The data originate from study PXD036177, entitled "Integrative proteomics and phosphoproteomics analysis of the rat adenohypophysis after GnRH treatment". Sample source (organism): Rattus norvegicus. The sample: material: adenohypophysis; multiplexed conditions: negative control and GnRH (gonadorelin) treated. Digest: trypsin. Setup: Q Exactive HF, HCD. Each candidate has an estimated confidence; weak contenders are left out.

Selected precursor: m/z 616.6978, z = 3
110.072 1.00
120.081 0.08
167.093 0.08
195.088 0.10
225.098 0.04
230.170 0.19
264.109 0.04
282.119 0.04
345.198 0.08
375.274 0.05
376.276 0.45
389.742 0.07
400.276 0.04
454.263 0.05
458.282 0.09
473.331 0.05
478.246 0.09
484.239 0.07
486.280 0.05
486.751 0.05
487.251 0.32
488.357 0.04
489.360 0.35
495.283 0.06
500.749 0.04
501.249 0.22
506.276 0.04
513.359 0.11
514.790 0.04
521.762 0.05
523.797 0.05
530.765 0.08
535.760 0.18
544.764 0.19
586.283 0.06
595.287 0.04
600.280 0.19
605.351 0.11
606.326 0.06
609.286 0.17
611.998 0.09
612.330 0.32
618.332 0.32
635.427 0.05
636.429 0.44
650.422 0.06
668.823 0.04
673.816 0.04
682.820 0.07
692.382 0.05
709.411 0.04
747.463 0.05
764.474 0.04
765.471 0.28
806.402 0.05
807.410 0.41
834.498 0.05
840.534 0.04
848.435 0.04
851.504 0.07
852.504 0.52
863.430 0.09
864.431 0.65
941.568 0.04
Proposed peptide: (+229.16)-AVLHQETGFFLK(+229.16)
Confidence in the match: 0.99
Not ruled out: none found
Modifications: a TMT 6/10/11-plex tag on the N-terminus and a TMT 6/10/11-plex tag on K12; Chemical formula: C82[13C]8H140N18[15N]2O21; Monoisotopic mass: 1847.0711 Da; Intensity explained: 32%; Precursor neutral mass: 1847.072 Da
Peak assignments: 376.276: y1 | 489.360: y2 | 636.429: y3 | 941.568: y6 | 400.276: b2 | 513.359: b3 | 650.422: b4 | 389.742: b5++ | 454.263: b6++ | 110.072: imm. H | 120.081: imm. F | 230.170: cleaved tag